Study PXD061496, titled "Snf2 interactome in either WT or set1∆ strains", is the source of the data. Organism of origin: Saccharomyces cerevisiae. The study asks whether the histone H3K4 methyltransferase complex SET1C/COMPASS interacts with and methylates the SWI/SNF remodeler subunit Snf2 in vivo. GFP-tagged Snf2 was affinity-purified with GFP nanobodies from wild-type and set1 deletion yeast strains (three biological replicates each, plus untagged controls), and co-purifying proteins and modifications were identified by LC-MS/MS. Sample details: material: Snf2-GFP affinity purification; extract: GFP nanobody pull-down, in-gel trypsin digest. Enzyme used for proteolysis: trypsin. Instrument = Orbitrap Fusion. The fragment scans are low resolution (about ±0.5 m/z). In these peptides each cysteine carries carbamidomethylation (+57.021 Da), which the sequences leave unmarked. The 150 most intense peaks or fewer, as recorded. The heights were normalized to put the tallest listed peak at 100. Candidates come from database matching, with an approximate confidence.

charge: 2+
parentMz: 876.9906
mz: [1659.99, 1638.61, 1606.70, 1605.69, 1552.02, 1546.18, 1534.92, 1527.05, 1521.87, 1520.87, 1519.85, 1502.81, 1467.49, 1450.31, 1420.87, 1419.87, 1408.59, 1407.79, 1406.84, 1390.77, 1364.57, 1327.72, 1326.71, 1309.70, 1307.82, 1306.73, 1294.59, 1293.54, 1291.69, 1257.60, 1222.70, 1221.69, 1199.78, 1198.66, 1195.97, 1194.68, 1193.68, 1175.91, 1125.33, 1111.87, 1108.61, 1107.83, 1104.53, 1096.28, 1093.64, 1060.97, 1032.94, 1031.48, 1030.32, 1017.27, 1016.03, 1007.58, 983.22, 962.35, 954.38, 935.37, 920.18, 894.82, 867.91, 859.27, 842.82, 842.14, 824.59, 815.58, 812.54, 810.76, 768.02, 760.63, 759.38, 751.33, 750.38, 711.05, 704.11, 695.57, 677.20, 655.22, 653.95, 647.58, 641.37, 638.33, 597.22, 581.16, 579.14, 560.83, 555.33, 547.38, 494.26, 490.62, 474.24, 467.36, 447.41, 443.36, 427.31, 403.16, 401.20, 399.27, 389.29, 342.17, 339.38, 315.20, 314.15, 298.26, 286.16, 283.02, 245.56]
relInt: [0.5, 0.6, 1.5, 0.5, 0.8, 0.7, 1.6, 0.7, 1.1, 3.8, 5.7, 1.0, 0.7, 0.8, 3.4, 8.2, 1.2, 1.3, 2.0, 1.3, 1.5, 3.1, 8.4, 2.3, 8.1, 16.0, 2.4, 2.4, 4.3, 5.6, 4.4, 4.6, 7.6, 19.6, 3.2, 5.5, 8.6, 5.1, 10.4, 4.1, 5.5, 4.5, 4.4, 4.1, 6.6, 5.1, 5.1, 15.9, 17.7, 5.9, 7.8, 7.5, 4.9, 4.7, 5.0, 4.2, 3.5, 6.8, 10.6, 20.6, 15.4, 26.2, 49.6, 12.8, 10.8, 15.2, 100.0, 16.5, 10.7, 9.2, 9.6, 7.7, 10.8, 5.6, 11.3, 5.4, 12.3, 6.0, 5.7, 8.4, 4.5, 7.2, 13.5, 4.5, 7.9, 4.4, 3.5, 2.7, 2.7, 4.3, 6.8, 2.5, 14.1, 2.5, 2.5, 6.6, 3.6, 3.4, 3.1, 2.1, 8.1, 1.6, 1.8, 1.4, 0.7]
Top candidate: AELIKPIQNGEIIDIS (99%)
Modifications: none | Precursor mass error: -0.2 ppm | Intensity explained: 40% | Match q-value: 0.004 | Peptide ends: one end was not made by the enzyme | Order not shown by the fragments: A1-L3, P6-N9, G10-E11, D14-I15
Peaks accounted for:
447.41  y(4)
1198.66  y(11)
1326.71  y(12)
314.15  b(3)
427.31  b(4)
555.33  b(5)
1007.58  b(9)
1193.68  b(11)
1306.73  b(12)
653.95  b(12) 2+
1419.87  b(13)
824.59  b(15) 2+
1309.70  y(12)-NH3
399.27  a(4)
768.02  b(14) 2+ or y(14)-H2O 2+
867.91  precursor-H2O 2+
1194.68  b(11) isotope
1199.78  y(11) isotope
1307.82  b(12) isotope
1327.72  y(12) isotope
1420.87  b(13) isotope